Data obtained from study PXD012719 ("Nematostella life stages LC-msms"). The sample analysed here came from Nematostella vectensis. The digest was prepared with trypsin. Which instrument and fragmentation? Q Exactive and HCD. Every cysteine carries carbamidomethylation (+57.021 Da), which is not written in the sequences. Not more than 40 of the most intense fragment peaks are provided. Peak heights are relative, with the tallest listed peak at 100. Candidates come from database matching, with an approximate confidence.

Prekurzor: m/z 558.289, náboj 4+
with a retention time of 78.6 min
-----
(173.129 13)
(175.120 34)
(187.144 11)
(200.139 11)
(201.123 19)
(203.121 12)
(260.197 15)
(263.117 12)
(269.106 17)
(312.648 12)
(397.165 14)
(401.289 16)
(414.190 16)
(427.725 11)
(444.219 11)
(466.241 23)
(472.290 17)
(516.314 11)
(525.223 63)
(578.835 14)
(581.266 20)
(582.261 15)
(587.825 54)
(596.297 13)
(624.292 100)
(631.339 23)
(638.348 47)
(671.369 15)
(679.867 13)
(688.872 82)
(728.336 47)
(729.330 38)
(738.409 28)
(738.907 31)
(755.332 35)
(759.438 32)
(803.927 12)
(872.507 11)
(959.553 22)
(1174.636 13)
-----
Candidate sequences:
  HMGAQVMVTTGGTSLKDDILR, high
Theoretical neutral mass: 2229.1246 Da | Share of listed intensity explained: 72% | Bonds covered: 14 of 20 | Measured neutral mass: 2229.127 Da
Marked peaks: internal-VT-CO 173.13 | y1 175.12 | internal-VT 201.12 | b5^2 263.12 | b2 269.11 | b6^2 312.65 | b4 397.17 | y3 401.29 | y4 516.31 | b5 525.22 | y11^2 587.83 | a6 596.30 | b6 624.29 | y5 631.34 | y12^2 638.35 | y13-H2O^2 679.87 | y13^2 688.87 | y14^2 738.41 | y14^2 M+1 738.91 | b7 755.33 | y6 759.44 | y15^2 803.93 | y8 959.55 | y11 1174.64